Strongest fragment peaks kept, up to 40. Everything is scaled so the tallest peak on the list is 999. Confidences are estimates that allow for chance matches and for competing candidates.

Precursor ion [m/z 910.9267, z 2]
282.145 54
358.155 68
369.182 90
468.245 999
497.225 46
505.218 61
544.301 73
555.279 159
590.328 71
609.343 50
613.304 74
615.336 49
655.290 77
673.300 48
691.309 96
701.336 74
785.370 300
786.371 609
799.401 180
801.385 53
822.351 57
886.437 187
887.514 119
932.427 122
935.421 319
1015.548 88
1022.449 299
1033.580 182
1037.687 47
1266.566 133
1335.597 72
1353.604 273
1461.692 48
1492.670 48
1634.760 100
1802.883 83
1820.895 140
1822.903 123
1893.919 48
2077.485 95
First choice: GHYFWMLSPFSPPSPA
Probability: 99%
Modified residues: none
Chemical formula: C89H117N19O21S
Precursor error: -0.2 ppm
Backbone bonds with an ion: 9 of 15
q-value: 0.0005
Protein match: Proteoglycan 4 (PRG4, Q92954)
Species: Homo sapiens
Cleavage: one end was not made by the enzyme
Annotation: 282.145 (internal-SPP); 358.155 (b3); 468.245 (y5); 505.218 (b4); 555.279 (y6); 613.304 (internal-PFSPPS); 673.300 (b5-H2O); 691.309 (b5); 799.401 (y8); 822.351 (b6); 886.437 (y9); 935.421 (b7); 1022.449 (b8); 1266.566 (b10); 1335.597 (b11-H2O); 1353.604 (b11); 1634.760 (b14)

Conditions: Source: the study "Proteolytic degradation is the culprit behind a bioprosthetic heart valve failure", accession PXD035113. The sample originates from Homo sapiens. The digest was prepared with trypsin. These spectra were measured on maXis.